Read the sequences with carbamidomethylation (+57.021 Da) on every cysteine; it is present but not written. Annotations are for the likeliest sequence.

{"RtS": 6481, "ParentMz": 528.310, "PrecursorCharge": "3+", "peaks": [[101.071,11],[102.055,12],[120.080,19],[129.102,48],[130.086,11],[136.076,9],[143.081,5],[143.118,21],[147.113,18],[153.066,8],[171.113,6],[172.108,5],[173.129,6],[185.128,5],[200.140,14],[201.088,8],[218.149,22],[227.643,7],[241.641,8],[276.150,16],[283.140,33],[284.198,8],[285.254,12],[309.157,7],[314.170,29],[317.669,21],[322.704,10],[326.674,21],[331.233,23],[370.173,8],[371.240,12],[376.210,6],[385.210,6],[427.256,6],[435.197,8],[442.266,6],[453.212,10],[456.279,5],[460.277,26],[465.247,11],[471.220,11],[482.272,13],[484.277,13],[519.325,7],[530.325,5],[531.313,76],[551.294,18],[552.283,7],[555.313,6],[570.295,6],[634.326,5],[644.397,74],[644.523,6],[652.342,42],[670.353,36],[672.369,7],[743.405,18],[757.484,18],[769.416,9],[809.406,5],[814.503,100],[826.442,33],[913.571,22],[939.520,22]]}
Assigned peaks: 101.07 is immonium Q, 129.10 is y1-H2O, 130.09 is y1-NH3, 143.12 is int. GL-CO, 147.11 is y1, 171.11 is int. GL, 185.13 is int. LA, 200.14 is b2, 201.09 is int. AQ(deam), 218.15 is y2, 241.64 is b5++, 276.15 is b6-H2O++, 283.14 is int. PGQ, 284.20 is int. GLL, 314.17 is int. LAQ(deam), 322.70 is y6++, 326.67 is b7-H2O++, 331.23 is y3, 370.17 is int. PGQS, 376.21 is b8-H2O++, 385.21 is b8++, 427.26 is int. LLAQ(deam), 442.27 is y4-H2O, 460.28 is y4, 465.25 is b5-NH3, 471.22 is int. PGQST, 482.27 is b5, 531.31 is y5, 551.29 is b6-H2O, 552.28 is b6-NH3, 644.40 is y6, 652.34 is b7-H2O, 670.35 is b7, 757.48 is y7, 769.42 is b8, 809.41 is b9-NH3, 814.50 is y8, 826.44 is b9, 913.57 is y9, 939.52 is b10
Best hit: KAPGQSTVGLLAQ(deam)LAK [very high, 99%]
Calculated mass: 1581.9090 Da; Matched intensity: 80%; Bond coverage: 11 of 15; Source protein: Mitochondrial phosphate carrier protein (MIR1, P23641); Location: 247-262; Organism: Saccharomyces cerevisiae; Residues the ladder does not order: K1-A2, P3-Q5, S6-T7

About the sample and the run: Species: Saccharomyces cerevisiae. Proteolysis: trypsin. Measured on Orbitrap Exploris 480.